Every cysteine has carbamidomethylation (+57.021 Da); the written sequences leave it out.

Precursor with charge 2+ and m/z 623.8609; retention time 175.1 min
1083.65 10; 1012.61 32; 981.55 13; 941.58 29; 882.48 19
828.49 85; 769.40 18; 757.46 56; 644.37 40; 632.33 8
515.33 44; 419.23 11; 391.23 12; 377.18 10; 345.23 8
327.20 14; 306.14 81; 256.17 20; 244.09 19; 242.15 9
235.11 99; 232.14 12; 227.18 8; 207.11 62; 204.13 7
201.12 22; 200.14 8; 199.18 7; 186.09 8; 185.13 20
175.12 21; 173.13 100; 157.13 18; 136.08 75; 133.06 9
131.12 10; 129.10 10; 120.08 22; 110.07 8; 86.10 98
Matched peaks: 175.12 -> y1 +R, 232.14 -> y2 +G, 345.23 -> y3 +L, 515.33 -> y5 +GL, 644.37 -> y6 +E, 757.46 -> y7 +L, 828.49 -> y8 +A, 941.58 -> y9 +L, 1012.61 -> y10 +A, 1083.65 -> y11 +A, 235.11 -> b2 +YA, 306.14 -> b3 +A, 419.23 -> b4 +L, 207.11 -> a2, 391.23 -> a4, 157.13 -> int(AL-CO), 185.13 -> int(AL), 199.18 -> int(LL-CO), 227.18 -> int(LL), 256.17 -> int(AAL), 327.20 -> int(AALA), 86.10 -> imm L/I, 136.08 -> imm Y
Interpretation: YAALALEGLLGR
Assignment confidence: firm, 99%
Precursor mass error: -0.7 ppm; Intensity explained: 74%; Bonds covered: 10 of 11; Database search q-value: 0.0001; Source protein: Saposin B-type domain-containing protein (A0A674H2V6); Residues: 53-64; Organism: Taeniopygia guttata; Precursor neutral mass: 1245.707 Da
Another precursor seems to contribute: SIDQFANLVLHQTVER (3+), giving 201.12 -> b2, 632.33 -> y5, 769.40 -> y6, 882.48 -> y7, 981.55 -> y8

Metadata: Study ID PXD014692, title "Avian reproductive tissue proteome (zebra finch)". The material is from Taeniopygia guttata. The study characterises the germline-restricted chromosome (GRC) of the zebra finch and tests whether GRC-linked gene paralogs are translated. Testes from seven males and ovaries from two females were analysed by gel-fractionated shotgun proteomics, searching for peptides specific to GRC-linked versus autosomal paralogs. Recorded for this sample: run type: fraction series; extract: RIPA buffer protein extract, SDS-PAGE in-gel tryptic digest. Protein cleavage by trypsin. Run on Q Exactive, fragmented with HCD.